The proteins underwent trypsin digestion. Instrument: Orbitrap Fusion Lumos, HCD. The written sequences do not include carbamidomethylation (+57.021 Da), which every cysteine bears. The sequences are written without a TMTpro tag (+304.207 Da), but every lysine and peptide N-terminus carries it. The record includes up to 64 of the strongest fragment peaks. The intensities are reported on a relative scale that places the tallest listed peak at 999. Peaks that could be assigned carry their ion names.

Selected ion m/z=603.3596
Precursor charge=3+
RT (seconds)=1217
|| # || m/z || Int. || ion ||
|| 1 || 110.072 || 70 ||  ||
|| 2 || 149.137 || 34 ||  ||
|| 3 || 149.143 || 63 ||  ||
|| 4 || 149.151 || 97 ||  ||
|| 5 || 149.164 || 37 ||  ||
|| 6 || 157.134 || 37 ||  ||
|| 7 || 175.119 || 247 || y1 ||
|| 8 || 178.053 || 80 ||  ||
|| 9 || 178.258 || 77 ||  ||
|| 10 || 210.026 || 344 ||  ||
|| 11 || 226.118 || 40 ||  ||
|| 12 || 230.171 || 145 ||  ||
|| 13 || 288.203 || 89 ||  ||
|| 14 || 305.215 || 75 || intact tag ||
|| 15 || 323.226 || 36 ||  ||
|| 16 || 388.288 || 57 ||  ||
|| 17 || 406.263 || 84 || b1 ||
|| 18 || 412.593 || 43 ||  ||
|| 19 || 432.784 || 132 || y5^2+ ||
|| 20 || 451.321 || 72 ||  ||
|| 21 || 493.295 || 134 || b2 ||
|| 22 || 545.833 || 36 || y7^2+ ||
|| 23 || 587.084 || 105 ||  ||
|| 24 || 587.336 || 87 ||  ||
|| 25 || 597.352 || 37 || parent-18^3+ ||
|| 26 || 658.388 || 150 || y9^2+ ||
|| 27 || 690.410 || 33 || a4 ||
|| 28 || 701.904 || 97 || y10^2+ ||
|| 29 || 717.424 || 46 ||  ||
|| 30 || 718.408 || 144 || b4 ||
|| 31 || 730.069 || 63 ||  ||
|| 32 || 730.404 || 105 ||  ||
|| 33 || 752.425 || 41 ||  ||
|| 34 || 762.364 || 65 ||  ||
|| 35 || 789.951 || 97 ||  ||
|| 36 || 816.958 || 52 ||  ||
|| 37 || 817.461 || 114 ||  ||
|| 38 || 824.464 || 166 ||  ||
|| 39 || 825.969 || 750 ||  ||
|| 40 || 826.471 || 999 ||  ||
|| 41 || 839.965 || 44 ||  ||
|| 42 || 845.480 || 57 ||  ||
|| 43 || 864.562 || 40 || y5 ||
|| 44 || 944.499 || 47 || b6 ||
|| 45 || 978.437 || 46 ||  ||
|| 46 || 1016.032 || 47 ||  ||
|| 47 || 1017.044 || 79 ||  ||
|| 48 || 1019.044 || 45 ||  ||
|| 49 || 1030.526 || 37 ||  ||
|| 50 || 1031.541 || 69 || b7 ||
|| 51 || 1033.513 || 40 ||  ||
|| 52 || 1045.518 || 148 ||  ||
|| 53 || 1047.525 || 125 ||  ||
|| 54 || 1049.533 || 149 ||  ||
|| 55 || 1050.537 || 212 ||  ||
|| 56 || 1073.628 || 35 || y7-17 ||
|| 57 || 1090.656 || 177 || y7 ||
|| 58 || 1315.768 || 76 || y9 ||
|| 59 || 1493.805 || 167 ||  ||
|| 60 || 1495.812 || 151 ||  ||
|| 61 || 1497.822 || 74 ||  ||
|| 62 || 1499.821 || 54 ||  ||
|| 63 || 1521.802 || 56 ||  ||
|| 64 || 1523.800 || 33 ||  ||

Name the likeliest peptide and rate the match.
TSPQPESGIKR, probability 99%

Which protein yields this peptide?
RILP-like protein 1 (Rilpl1, Q9JJC6), residues 348 to 358.

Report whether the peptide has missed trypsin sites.
1, namely after K10.

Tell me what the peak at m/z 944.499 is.
The ion at m/z 944.499 is b6, corresponding to the first 6 residues (TSPQPE), charge 1+.